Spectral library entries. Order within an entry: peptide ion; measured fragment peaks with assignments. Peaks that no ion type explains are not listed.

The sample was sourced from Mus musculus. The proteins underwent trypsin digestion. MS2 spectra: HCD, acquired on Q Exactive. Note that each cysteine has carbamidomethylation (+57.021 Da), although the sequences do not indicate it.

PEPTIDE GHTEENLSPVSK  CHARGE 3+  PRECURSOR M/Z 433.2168
102.055 / 128 (imm. E)
110.072 / 201 (imm. H)
129.102 / 272 (y1-H2O)
130.086 / 109 (y1-NH3)
147.113 / 221 (y1)
157.097 / 87 (int SP-CO)
167.093 / 65 (a2)
169.133 / 228 (int PV-CO)
173.128 / 72 (int LS-CO)
183.113 / 70 (int LS-H2O)
185.092 / 79 (int SP)
187.108 / 31 (int VS)
195.089 / 319 (b2)
197.128 / 184 (int PV)
201.123 / 61 (int LS)
215.637 / 352 (y4^2)
231.097 / 29 (int TE)
234.145 / 766 (y2)
259.152 / 62 (y5^2)
266.150 / 68 (int SPV-H2O)
278.124 / 80 (b3-H2O)
284.161 / 171 (int SPV)
296.134 / 113 (b3)
325.629 / 33 (b6-H2O^2)
333.213 / 178 (y3)
334.633 / 37 (b6^2)
371.190 / 60 (int SPVS)
373.138 / 26 (int EEN)
407.167 / 49 (b4-H2O)
412.254 / 57 (y4-H2O)
425.177 / 126 (b4)
430.266 / 1000 (y4)
499.285 / 60 (y5-H2O)
517.298 / 478 (y5)
536.207 / 79 (b5-H2O)
554.220 / 147 (b5)
630.383 / 61 (y6)
651.242 / 62 (b6-NH3)
668.262 / 558 (b6)
753.351 / 32 (a7)
763.340 / 34 (b7-H2O)
764.321 / 50 (b7-NH3)
781.346 / 143 (b7)
Conf.: 99%